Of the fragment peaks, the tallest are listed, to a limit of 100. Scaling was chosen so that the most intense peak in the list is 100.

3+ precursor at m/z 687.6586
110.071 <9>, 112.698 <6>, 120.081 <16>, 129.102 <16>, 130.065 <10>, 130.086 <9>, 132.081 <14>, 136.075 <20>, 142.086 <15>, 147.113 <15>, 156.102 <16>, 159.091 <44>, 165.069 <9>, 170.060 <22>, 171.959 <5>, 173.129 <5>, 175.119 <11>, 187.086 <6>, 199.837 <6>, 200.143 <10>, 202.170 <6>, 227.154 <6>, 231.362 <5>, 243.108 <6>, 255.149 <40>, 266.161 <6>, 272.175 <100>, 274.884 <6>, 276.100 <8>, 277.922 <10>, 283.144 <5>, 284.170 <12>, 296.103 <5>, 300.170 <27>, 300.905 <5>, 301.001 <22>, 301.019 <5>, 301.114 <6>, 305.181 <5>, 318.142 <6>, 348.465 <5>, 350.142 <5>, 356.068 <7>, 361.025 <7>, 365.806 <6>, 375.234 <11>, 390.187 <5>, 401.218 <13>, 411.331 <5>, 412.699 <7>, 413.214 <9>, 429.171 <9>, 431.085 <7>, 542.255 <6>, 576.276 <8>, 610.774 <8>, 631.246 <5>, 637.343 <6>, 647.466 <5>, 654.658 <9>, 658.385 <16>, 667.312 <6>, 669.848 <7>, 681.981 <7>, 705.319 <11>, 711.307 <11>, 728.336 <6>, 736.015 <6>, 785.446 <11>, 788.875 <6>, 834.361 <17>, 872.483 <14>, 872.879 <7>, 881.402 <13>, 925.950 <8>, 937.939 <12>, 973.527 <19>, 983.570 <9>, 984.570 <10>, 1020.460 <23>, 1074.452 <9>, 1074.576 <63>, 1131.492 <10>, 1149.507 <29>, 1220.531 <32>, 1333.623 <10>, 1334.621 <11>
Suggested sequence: WLDANQLAEK(cm)EEYEHK
Estimated confidence: medium, 75%
Close rivals: none in contention
Assigned peaks:
272.175 → a(2)
159.091 → imm(W)
1220.531 → y(9)
1149.507 → y(8)
300.170 → b(2)
1020.460 → y(7)
136.075 → imm(Y)
834.361 → y(6)
129.102 → y(1)-H2O
147.113 → y(1)
881.402 → y(14) 2+
937.939 → y(15) 2+
284.170 → y(2)
711.307 → b(6)-NH3
705.319 → y(5)
1334.621 → y(10) iso1
1333.623 → y(10)
1131.492 → y(8)-H2O
429.171 → internal DANQ
130.086 → y(1)-NH3
110.071 → imm(H)
413.214 → y(3)
576.276 → y(4)
610.774 → y(9) 2+
872.879 → y(14)-NH3 2+
681.981 → precursor-NH3 3+
667.312 → y(10) 2+
301.114 → internal DAN
243.108 → internal NQ
266.161 → y(2)-H2O
728.336 → b(6)

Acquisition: The sample was sourced from Frankliniella sp. BIOUG14947-G11. Conditions of this sample: material: whole insect; extract: anti-lactyllysine immunoaffinity enrichment. The peptides result from digestion with trypsin. Recorded with HCD fragmentation (instrument: Q Exactive HF).